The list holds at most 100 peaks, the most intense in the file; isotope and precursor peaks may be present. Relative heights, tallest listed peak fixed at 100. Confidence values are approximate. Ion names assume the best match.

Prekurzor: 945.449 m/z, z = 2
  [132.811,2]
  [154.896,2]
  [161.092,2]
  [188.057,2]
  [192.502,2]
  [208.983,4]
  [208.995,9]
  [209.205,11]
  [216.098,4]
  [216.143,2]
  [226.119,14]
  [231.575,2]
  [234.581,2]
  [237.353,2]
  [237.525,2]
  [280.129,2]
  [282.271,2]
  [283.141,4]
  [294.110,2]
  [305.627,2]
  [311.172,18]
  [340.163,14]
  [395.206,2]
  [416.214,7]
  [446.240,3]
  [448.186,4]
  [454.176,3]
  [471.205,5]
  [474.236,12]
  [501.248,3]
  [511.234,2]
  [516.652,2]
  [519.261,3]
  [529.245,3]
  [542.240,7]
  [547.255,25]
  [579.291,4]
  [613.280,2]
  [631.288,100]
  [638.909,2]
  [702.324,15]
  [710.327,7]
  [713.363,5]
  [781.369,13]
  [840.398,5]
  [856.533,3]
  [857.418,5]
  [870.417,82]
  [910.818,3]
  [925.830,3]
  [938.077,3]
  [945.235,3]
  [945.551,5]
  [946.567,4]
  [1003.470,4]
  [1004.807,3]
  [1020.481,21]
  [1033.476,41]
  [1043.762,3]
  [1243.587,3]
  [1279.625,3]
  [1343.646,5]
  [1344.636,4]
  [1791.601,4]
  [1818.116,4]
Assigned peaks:
161.09 → y2 +AA
631.29 → y7
702.32 → y8 +A
870.42 → y10 +PA
1033.48 → y11 +Y
1343.65 → y14 +PNV
448.19 → b4
547.26 → b5 +V
857.42 → b8 +PNV
1020.48 → b9 +Y
529.25 → b5-H2O
840.40 → b8-NH3
519.26 → a5
216.10 → internal TN
226.12 → internal PQ
283.14 → internal PQG
311.17 → internal NVP
340.16 → internal PQGG
416.21 → internal TTNV
471.21 → internal PQGGM
474.24 → internal PNVY
542.24 → internal PQGGMA
What it could be:
* MTTNVPNVYPAAPQGGMAA	strong
Chemical formula: C81H128N22O26S2 | Intensity explained: 72% | Bonds covered: 7 of 18 | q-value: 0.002 | Protein match: Alpha-adducin (ADD1, P35611) | Species: Homo sapiens | Precursor neutral mass: 1888.883 Da | Residues the ladder does not order: M1-N4, P6-V8, P10-A11, P13-M17

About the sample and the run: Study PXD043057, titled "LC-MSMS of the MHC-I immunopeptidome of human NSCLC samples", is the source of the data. Organism of origin: Homo sapiens. The sample: material: lung tumor tissue; clinical group: non-small cell lung carcinoma; extract: MHC class I immunoprecipitation (W6/32), eluted peptides. Was there a digestion step? No, the peptides were measured without protease treatment. MS instrument: orbitrap.